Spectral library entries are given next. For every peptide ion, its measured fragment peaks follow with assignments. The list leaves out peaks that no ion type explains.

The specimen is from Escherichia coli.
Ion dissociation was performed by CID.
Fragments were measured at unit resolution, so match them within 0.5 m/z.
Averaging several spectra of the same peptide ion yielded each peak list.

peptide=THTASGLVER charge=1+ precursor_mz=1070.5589
640.2 : 17 "a7", 650.3 : 18 "b7-H2O", 668.2 : 15 "b7", 749.4 : 21 "b8-H2O", 767.4 : 16 "b8",
878.5 : 22 "b9-H2O", 896.3 : 37 "b9", 1052.6 : 100 "precursor-H2O"
Estimated confidence: 99%

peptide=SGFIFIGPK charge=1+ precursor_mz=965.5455
292.1 : 11 "b3", 301.3 : 81 "y3", 387.1 : 18 "b4-H2O", 405.2 : 19 "b4", 414.3 : 89 "y4",
415.4 : 17 "y4 isotope", 524.3 : 27 "a5", 534.2 : 53 "b5-H2O", 535.2 : 13 "b5-H2O isotope", 552.2 : 77 "b5",
553.2 : 18 "b5 isotope", 561.4 : 100 "y5", 562.3 : 27 "y5 isotope", 665.4 : 30 "b6", 674.3 : 30 "y6",
675.4 : 14 "y6 isotope", 694.4 : 28 "a7", 704.3 : 87 "b7-H2O", 705.4 : 27 "b7-H2O isotope", 722.4 : 20 "b7",
821.5 : 17 "y7", 947.6 : 57 "precursor-H2O"
Estimated confidence: 99%